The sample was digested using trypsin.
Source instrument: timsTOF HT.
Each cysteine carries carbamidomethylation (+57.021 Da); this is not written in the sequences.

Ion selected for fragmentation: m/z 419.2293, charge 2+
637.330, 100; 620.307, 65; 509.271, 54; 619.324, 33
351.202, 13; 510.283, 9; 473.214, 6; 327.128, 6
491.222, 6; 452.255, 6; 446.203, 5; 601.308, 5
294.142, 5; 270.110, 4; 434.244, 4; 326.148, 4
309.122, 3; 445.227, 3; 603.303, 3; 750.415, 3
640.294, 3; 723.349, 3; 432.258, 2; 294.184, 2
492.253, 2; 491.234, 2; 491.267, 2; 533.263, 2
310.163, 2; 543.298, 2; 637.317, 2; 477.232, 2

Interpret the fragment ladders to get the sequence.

The precursor's neutral mass is 836.444 Da, given m/z 419.2293 and charge 2+.

The y ions, taken from the C-terminus, build up from water plus a proton (19.018):
y2 294.184: +275.166 = a gap (could be F + K, in either order)
y3 351.202: +57.018 = G
y4 452.255: +101.053 = T
y5 509.271: +57.016 = G
y6 637.330: +128.059 = Q
y7 750.415: +113.085 = L/I
The whole peptide (MH+) lies 87.04 above the last y ion, matching S

These singly charged ions give only part of the sequence: SLQGTG(275.166 Da). I and L are not distinguished.

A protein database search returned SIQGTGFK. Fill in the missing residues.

275.166 Da is FK, whose residues add up to 275.163.
Total: 836.439 Da calculated, 836.444 Da from the precursor.

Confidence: 0.99
Peak assignments: 637.33 (y6); 620.31 (y6-NH3); 509.27 (y5); 619.32 (y6-H2O); 351.20 (y3); 452.26 (y4); 434.24 (y4-H2O); 750.42 (y7); 294.18 (y2); 310.16 (y6-H2O^2+)